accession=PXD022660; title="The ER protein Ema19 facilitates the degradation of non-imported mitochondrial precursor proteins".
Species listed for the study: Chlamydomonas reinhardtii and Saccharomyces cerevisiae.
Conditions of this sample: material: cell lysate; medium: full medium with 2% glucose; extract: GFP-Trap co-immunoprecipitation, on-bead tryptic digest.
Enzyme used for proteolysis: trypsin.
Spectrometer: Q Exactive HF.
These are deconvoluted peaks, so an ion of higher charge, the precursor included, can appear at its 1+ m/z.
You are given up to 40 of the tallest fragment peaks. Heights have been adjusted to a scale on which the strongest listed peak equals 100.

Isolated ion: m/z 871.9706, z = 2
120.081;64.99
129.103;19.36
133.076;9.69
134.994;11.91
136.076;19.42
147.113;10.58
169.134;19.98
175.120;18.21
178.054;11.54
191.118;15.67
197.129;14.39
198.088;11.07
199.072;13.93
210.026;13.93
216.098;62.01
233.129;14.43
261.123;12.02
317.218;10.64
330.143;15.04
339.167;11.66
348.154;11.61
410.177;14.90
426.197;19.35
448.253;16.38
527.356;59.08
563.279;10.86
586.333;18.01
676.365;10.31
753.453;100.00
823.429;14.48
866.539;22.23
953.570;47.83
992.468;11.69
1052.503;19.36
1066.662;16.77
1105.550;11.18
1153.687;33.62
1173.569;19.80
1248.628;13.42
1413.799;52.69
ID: NTNPYSLSLPEPLGLK
Match confidence: 99%
Precursor error: +0.9 ppm | Explained intensity: 59% | Measured neutral mass: 1741.927 Da | Peptide ends: one end was not made by the enzyme | Residues whose order the peaks leave open: N1-T2, P4-Y5, P10-E11, P12-L13, G14-L15
Peaks accounted for:
129.103 → y1-18
136.076 → immonium Y
147.113 → y1
198.088 → b2-18
199.072 → b2-17
216.098 → b2
233.129 → internal-PY-28
261.123 → internal-PY
317.218 → y3
330.143 → b3
348.154 → internal-PYS
527.356 → y5
753.453 → y7
866.539 → y8
953.570 → y9
1066.662 → y10
1153.687 → y11
1413.799 → y13